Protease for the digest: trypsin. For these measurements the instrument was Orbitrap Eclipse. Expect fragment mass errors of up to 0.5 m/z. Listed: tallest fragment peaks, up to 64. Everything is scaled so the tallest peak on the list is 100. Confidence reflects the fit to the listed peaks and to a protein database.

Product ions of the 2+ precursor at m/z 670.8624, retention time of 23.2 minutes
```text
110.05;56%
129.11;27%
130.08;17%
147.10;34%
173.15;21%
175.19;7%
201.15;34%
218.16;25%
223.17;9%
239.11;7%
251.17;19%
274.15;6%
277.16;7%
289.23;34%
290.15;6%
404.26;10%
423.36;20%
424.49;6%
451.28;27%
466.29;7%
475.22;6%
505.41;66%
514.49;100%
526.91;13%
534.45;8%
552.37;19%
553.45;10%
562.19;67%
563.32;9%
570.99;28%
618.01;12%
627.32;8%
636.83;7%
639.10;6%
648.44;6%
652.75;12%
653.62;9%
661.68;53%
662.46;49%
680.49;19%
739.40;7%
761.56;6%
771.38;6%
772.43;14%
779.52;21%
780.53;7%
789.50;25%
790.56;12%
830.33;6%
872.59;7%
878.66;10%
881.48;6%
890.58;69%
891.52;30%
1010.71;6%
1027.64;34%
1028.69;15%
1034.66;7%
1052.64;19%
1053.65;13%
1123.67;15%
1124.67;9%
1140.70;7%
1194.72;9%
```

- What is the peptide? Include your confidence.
  SLLHTQVSADAAK
Probability correct: 0.99

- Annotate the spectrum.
  Imm-H = 110.05 | y1-H2O+ = 129.11 | y1+ = 147.10 | a2+ = 173.15 | b2+ = 201.15 | y2+ = 218.16 | y3+ = 289.23 | y4+ = 404.26 | a4+ = 423.36 | b4+ = 451.28 | y5+ = 475.22 | y10++ = 514.49 | b10++ = 526.91 | b5-H2O+ = 534.45 | b5+ = 552.37 | y6+ = 562.19 | y6+ iso1 = 563.32 | y11++ = 570.99 | y12++ = 627.32 | b6+ = 680.49 | b7-H2O+ = 761.56 | y8-H2O+ = 771.38 | y8-NH3+ = 772.43 | b7+ = 779.52 | b7+ iso1 = 780.53 | y8+ = 789.50 | y8+ iso1 = 790.56 | y9-H2O+ = 872.59 | y9+ = 890.58 | y9+ iso1 = 891.52 | y10-NH3+ = 1010.71 | y10+ = 1027.64 | y10+ iso1 = 1028.69 | b10-H2O+ = 1034.66 | b10+ = 1052.64 | b10+ iso1 = 1053.65 | b11+ = 1123.67 | b11+ iso1 = 1124.67 | y11+ = 1140.70 | b12+ = 1194.72

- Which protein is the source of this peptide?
  Uncharacterized protein (TGME49_250820, A0A125YIE5), residues 1056 to 1068.